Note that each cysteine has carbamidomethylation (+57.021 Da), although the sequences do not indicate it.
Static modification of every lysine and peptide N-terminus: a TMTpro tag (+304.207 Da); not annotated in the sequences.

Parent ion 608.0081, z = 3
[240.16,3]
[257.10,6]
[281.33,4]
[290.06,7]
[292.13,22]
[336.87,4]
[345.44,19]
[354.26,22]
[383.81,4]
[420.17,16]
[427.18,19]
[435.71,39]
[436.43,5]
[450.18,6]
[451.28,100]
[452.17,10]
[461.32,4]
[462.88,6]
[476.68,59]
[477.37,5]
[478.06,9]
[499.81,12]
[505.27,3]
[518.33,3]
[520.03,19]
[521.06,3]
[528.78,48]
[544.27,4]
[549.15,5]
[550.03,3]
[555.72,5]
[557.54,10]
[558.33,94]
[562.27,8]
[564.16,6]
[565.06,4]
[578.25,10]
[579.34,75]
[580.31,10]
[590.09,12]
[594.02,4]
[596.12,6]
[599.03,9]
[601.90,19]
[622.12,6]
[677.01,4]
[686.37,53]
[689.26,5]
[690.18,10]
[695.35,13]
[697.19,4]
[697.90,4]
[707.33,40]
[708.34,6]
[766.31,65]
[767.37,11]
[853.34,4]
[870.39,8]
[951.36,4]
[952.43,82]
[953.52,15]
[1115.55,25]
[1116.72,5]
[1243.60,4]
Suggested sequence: NYLAWYQQK (confidence 99%)
Modifications: only the fixed ones
Elemental formula: C74[13C]14H130N16[15N]4O21
Precursor error: -2.5 ppm
Bond coverage: 6 of 8
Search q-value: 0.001
Precursor neutral mass: 1821.002 Da
Specificity: one end was not made by the enzyme
Identified fragments:
  354.26 y3++
  383.81 b4++
  427.18 y4-NH3++ or y4-H2O++
  435.71 y4++
  451.28 y1
  452.17 y1 isotope
  476.68 b5++
  528.78 y5++
  558.33 b6++
  562.27 y2-NH3
  579.34 y2
  580.31 y2 isotope
  601.90 precursor-H2O+++
  686.37 b8++
  695.35 b3
  707.33 y3
  708.34 y3 isotope
  766.31 b4
  767.37 b4 isotope
  870.39 y4
  952.43 b5
  953.52 b5 isotope
  1115.55 b6
  1116.72 b6 isotope
  1243.60 b7

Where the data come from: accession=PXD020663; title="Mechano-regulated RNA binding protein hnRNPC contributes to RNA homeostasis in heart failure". Sample organism: Homo sapiens. Proteolysis was carried out with trypsin. Data were collected with CID fragmentation on Orbitrap Fusion Lumos. Low-resolution MS/MS; allow 0.5 m/z on fragment masses.